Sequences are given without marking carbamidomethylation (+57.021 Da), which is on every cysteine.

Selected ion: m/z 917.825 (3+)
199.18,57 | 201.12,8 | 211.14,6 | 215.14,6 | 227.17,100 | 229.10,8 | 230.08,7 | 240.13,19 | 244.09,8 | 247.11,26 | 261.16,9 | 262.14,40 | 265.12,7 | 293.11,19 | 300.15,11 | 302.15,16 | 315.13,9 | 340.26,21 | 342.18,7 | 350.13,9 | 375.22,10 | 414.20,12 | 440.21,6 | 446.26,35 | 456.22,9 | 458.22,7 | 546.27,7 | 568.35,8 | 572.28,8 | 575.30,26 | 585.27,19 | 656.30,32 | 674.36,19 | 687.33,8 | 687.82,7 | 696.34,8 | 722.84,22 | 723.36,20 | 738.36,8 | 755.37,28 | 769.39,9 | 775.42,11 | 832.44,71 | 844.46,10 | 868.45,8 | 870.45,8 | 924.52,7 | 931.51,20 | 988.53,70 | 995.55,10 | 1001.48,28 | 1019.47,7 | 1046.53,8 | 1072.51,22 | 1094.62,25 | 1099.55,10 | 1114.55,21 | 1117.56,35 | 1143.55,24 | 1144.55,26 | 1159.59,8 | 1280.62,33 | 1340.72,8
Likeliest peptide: ILLPMINEAVYTLYEGVGTVEAIDK [very strong]
Formula: C126H203N27O39S
Calculated monoisotopic mass: 2750.4452 Da
Share of listed intensity explained: 70%
Bonds covered: 17 of 24
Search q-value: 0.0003
Protein: 3-hydroxyacyl-CoA dehydrogenase NAD-binding protein (HYPDE_40953, N0B8A9)
Residues: 210-234
Measured neutral mass: 2750.453 Da
Peak annotations: 199.18 is a2; 201.12 is internal TV; 211.14 is internal LP; 215.14 is internal TL; 227.17 is b2; 229.10 is internal PM; 244.09 is internal NE; 247.11 is internal YT-H2O; 262.14 is y2; 265.12 is internal YT; 293.11 is internal YE; 300.15 is internal EAV; 315.13 is internal NEA; 340.26 is b3; 342.18 is internal LPM; 350.13 is internal YEG; 375.22 is y3; 414.20 is internal NEAV; 446.26 is y4; 456.22 is internal PMIN; 568.35 is b5; 575.30 is y5; 585.27 is internal PMINE; 656.30 is internal PMINEA; 674.36 is y6; 775.42 is y7; 832.44 is y8; 870.45 is y16-NH3++; 924.52 is b8; 931.51 is y9; 988.53 is y10; 995.55 is b9; 1094.62 is b10; 1099.55 is y11-H2O; 1117.56 is y11; 1280.62 is y12; 1340.72 is b12-H2O

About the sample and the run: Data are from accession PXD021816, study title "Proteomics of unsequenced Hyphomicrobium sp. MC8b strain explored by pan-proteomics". Source species: Hyphomicrobium sp. MC8b. The digest was prepared with trypsin. Mass spectrometer: Q Exactive HF.